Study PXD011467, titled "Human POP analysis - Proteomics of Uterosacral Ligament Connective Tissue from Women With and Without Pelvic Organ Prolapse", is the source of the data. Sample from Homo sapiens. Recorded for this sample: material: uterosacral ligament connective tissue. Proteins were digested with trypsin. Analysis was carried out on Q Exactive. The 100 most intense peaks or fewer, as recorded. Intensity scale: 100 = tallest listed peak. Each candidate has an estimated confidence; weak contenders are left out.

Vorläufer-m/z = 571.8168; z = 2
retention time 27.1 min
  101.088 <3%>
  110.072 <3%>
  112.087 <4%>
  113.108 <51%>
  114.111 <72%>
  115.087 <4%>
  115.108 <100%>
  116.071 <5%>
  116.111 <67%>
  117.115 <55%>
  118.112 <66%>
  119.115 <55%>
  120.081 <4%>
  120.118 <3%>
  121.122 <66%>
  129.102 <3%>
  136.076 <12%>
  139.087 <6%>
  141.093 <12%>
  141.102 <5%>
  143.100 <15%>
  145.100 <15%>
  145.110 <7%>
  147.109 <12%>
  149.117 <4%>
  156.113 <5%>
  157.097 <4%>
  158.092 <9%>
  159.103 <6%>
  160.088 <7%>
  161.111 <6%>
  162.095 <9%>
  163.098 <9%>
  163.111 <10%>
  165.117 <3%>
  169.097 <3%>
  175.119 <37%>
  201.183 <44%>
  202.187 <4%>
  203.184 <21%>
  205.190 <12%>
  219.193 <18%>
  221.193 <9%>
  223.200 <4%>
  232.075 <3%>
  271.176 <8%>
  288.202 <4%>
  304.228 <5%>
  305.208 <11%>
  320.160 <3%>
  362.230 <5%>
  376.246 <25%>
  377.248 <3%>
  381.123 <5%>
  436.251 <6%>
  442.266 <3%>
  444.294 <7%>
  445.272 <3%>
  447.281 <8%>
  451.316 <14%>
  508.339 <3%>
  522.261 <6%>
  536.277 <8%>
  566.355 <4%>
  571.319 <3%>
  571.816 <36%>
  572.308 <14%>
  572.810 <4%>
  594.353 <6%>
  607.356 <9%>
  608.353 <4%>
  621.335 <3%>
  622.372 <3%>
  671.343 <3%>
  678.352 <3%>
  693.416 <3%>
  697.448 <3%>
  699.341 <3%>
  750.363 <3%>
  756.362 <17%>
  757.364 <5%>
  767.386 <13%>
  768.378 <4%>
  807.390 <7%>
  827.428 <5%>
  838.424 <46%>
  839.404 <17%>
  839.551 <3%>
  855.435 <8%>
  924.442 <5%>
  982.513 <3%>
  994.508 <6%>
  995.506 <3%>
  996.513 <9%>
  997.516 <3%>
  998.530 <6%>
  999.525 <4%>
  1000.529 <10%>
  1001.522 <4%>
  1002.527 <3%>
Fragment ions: y1 at 175.12, y2 at 288.20, y4 at 444.29, y5 at 607.36, y6 at 767.39, b1 at 376.25, b2 at 536.28, b3 at 699.34, b4 at 756.36, b5 at 855.44, y1-NH3 at 158.09, y2-NH3 at 271.18, y6-NH3 at 750.36, a3 at 671.34, precursor++ at 571.82, internal-YGV at 320.16, internal-C[+57.0215]YG at 381.12, R-NH3 immonium at 112.09, Y immonium at 136.08, reporter ion at 113.11, reporter ion at 114.11, reporter ion at 115.11, reporter ion at 116.11, reporter ion at 117.12, reporter ion at 118.11, reporter ion at 119.12, reporter ion at 120.12, reporter ion at 121.12, b1 isotope at 377.25, b4 isotope at 757.36
What it could be:
- [+304.2054]-AC[+57.0215]YGVLR	99%
PTMs: an iTRAQ 8-plex tag on the N-terminus and carbamidomethylation on C2
Elemental formula: C43[13C]7H83N14[15N]O13S
Calculated mass: 1141.6221 Da
Precursor error: -2.6 ppm
Cleavages seen: 6 of 6
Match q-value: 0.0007
Organism: Homo sapiens
Stretches of unproven order: none